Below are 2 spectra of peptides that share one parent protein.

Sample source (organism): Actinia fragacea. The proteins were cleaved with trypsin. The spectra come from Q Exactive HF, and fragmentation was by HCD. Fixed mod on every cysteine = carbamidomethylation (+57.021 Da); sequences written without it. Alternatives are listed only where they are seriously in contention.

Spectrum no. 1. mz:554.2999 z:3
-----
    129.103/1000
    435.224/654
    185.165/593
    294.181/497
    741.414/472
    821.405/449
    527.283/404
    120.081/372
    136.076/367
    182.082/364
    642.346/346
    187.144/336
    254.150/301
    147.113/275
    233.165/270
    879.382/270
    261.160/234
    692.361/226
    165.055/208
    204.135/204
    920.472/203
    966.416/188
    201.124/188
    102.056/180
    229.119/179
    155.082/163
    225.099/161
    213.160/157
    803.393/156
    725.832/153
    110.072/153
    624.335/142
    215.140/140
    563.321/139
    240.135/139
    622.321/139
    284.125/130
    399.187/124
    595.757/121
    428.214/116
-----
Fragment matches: 182.08: y1 +Y, 435.22: y4 +PGV, 563.32: y5 +K, 692.36: y6 +E, 821.41: y7 +E, 920.47: y8 +V, 215.14: b2 +TI, 642.35: b6, 741.41: b7 +V, 803.39: y7-18, 624.34: b6-18, 187.14: a2, 254.15: PGV internal, 399.19: PDSV internal, 428.21: KPDS internal, 102.06: immonium E, 136.08: immonium Y
Call: TIKPDSVVEEKPGVY (99%)

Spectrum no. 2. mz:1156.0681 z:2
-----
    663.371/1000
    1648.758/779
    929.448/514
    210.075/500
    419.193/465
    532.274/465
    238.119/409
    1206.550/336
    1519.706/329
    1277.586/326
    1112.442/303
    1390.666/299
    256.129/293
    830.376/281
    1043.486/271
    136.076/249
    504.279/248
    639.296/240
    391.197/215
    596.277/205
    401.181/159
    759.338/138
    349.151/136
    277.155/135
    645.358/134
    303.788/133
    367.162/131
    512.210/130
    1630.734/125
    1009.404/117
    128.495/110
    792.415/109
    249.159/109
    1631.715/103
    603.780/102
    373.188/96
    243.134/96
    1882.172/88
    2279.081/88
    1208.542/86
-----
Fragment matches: 663.37: y6, 792.42: y7 +E, 596.28: b6, 759.34: b7 +Y, 830.38: b8 +A, 929.45: b9 +V, 1043.49: b10 +N, 1206.55: b11 +Y, 603.78: b11^2, 1277.59: b12 +A, 639.30: b12^2, 1390.67: b13 +L, 1519.71: b14 +E, 1648.76: b15 +E, 645.36: y6-18, 1630.73: b15-18, 1631.72: b15-17, 238.12: PGT-18 internal, 243.13: LE internal, 249.16: YI-28 internal, 256.13: PGT internal, 277.16: YI internal, 349.15: NYA internal, 419.19: PGTY internal, 532.27: PGTYI internal, 136.08: immonium Y
Call: HTGSNVYAVNYALEEPGTYIL (99%)

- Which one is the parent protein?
  Filamin-A-like (LOC116305872, A0A6P8IWE9, Actinia tenebrosa).